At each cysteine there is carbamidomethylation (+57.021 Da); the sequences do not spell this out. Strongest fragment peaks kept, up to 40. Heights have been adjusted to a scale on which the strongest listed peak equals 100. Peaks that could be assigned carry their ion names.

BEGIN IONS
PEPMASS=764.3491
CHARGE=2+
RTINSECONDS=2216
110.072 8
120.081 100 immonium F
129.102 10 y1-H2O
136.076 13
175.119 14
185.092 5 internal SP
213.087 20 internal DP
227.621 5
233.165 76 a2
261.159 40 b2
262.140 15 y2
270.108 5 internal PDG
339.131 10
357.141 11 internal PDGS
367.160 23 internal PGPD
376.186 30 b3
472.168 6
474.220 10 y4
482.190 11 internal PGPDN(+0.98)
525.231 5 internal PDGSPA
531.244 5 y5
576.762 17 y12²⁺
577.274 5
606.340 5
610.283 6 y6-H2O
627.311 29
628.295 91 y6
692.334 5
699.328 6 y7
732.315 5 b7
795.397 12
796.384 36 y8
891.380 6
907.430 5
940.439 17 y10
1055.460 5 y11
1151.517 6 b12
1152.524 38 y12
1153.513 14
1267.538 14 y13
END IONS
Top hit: FLDPDGSPAPGPDN(+0.98)K (prob. 99%)
PTMs: deamidation on N14 | Elemental formula: C67H98N16O25 | Monoisotopic mass: 1526.6889 Da | Mass error: -3.4 ppm | Intensity explained: 82% | Source protein: Non-haem dioxygenase N-terminal domain-containing protein (MXAN_3878, Q1D5L5) | Location: 257-271 | Protein's organism: Myxococcus xanthus | Observed mass: 1526.684 Da

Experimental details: The sample was sourced from Myxococcus xanthus DK 1622. Experimental condition: strain: DK1622 derivative. Digestion of the proteins employed trypsin. Instrument used: Q Exactive.